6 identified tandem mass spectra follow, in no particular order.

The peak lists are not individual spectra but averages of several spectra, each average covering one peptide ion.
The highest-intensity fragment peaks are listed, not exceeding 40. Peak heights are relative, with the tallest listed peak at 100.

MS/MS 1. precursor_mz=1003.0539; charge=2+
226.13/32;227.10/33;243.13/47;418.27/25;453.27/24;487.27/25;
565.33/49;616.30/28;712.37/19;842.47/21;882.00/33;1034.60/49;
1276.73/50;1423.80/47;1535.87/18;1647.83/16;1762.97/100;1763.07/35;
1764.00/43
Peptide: NKPEIFELIQEVFAVTK
How sure: 90%
Peak assignments: y4 = 418.27; y5 +F = 565.33; y9 = 1034.60; y11 +EL = 1276.73; y12 +F = 1423.80; y15 +PEI = 1762.97; y15++ = 882.00; b2 +NK = 243.13; y14-H2O = 1647.83; b2-NH3 = 226.13; b6-NH3 = 712.37

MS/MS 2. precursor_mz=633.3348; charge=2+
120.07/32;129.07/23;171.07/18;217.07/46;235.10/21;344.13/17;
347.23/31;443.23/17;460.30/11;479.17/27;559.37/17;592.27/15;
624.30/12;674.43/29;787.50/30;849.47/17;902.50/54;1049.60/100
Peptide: TDFDLDVISLK
How sure: 99%
Peak assignments: y3 +SLK = 347.23; y4 +I = 460.30; y5 +V = 559.37; y6 +D = 674.43; y7 +L = 787.50; y8 +D = 902.50; y9 +F = 1049.60; b2 +TD = 217.07; b4 +FD = 479.17; b5 +L = 592.27; y1-H2O = 129.07; p-H2O++ = 624.30; imm F = 120.07

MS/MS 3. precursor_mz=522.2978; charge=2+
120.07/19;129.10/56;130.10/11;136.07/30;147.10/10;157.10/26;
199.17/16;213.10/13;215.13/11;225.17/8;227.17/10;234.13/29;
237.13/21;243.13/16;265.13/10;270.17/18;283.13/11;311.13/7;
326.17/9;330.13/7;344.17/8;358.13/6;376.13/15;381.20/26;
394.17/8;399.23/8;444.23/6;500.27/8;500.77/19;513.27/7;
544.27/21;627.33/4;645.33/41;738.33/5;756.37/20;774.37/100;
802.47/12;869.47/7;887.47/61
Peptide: GVLETHFLK
How sure: 99%
Peak assignments: y1 +K = 147.10; y4 +HFL = 544.27; y5 +T = 645.33; y6 +E = 774.37; y7 +L = 887.47; y7++ = 444.23; b2 +GV = 157.10; b3 +L = 270.17; b4 +E = 399.23; b5 +T = 500.27; y2-NH3 = 243.13; y5-H2O = 627.33; b4-H2O = 381.20; a2 = 129.10; y6-H2O or a7 = 756.37; p-H2O++ = 513.27; imm F = 120.07

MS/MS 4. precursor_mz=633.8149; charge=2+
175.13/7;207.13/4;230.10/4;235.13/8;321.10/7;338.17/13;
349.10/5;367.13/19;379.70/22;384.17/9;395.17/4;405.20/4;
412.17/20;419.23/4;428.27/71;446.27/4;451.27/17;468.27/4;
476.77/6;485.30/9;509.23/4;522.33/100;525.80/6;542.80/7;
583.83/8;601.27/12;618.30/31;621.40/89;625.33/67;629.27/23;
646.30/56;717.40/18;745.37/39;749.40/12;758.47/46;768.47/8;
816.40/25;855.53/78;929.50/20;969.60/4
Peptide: Q(pyro)ADNPHVALYR
How sure: 99%
Peak assignments: y1 +R = 175.13; y2 +Y = 338.17; y3 +L = 451.27; y4 +A = 522.33; y5 +V = 621.40; y6 +H = 758.47; y6++ = 379.70; y7 +P = 855.53; y7++ = 428.27; y8 +N = 969.60; y8++ = 485.30; y9++ +D = 542.80; b4 = 412.17; b5 +P = 509.23; b6 +H = 646.30; b7 +V = 745.37; b8 +A = 816.40; b9 +L = 929.50; y2-NH3 = 321.10; b4-NH3 = 395.17; b6-NH3 = 629.27; a4 = 384.17; a7 = 717.40

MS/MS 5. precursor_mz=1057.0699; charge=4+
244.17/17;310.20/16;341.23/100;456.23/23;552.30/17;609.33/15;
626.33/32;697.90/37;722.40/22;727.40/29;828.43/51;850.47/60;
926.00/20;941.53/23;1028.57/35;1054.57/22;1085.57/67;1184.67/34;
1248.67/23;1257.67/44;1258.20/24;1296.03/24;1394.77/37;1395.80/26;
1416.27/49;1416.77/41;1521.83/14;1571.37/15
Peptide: HAVLMGLQPATEYIVNLVAVHGTVTSEPIVGSITTGIDPPK
How sure: 90%
Peak assignments: y2 +PK = 244.17; y3 +P = 341.23; y4 +D = 456.23; y6 +GI = 626.33; y7 +T = 727.40; y8 +T = 828.43; y9 +I = 941.53; y10 +S = 1028.57; y11 +G = 1085.57; y12 +V = 1184.67; y14 +PI = 1394.77; y14++ = 697.90; b5 = 552.30; b6 +G = 609.33; b7 +L = 722.40; b8 +Q = 850.47; b12 = 1248.67; b17++ = 926.00; b24++ = 1257.67; b27++ +TSE = 1416.27; b38+++ = 1296.03; y14 iso1 = 1395.80

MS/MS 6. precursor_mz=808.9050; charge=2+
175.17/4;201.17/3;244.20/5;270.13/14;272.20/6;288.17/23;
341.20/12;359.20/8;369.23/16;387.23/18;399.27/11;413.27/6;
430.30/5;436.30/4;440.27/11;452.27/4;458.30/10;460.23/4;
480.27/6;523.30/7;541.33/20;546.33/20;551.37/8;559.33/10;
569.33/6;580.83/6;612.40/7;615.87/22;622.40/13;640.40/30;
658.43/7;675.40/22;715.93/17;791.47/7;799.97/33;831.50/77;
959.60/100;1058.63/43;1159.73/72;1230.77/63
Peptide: ADTVATVQGVEFSHR
How sure: 99%
Peak assignments: y1 +R = 175.17; y3 +SH = 399.27; y4 +F = 546.33; y5 +E = 675.40; y7 +GV = 831.50; y8 +Q = 959.60; y8++ = 480.27; y9 +V = 1058.63; y10 +T = 1159.73; y11 +A = 1230.77; y11++ = 615.87; y13++ +TV = 715.93; b3 +ADT = 288.17; b4 +V = 387.23; b5 +A = 458.30; b6 +T = 559.33; b7 +V = 658.43; b3-H2O = 270.13; b4-H2O = 369.23; b5-H2O = 440.27; b6-H2O = 541.33; b7-H2O = 640.40; a4 = 359.20; a5 = 430.30; p-H2O++ = 799.97

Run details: Source species: Rattus norvegicus. Precursors were fragmented using CID. Fragment m/z values are accurate only to about 0.5.